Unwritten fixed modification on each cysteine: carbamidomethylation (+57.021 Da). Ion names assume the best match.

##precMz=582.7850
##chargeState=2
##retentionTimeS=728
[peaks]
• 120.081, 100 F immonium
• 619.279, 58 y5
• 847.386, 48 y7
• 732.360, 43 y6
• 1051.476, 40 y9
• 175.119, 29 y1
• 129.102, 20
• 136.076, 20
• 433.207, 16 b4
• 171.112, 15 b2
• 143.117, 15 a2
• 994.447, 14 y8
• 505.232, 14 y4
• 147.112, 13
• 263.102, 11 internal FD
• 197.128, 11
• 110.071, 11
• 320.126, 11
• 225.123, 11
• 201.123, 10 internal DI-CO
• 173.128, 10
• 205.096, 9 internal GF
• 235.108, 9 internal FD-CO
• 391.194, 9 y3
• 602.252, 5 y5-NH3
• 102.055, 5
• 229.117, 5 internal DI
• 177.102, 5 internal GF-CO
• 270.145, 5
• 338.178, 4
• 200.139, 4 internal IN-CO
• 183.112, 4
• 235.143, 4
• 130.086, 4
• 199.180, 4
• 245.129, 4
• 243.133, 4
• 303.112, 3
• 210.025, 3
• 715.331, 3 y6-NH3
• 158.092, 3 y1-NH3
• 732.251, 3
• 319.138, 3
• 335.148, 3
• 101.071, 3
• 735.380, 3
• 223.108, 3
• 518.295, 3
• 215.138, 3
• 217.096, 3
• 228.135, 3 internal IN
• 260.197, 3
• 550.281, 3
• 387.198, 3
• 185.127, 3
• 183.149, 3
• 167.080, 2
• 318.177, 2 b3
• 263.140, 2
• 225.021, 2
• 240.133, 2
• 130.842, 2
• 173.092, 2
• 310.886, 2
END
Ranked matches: {"LGFDINNTDR": 0.99}
Modified residues: none
Molecular formula: C49H77N15O18
Monoisotopic mass: 1163.5571 Da
Error: -1.4 ppm
Cleavages seen: 8 of 9
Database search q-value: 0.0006
Neutral mass: 1163.555 Da
Residues whose order the peaks leave open: T8-D9

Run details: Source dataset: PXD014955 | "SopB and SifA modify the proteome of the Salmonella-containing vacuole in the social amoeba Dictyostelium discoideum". Organisms in this study: Dictyostelium discoideum and Salmonella enterica subsp. enterica serovar Typhimurium str. 14028S. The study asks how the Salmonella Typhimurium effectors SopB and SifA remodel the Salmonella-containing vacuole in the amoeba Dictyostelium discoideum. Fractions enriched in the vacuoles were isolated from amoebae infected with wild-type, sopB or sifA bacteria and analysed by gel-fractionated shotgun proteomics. Protease: trypsin. Acquired on Q Exactive with HCD.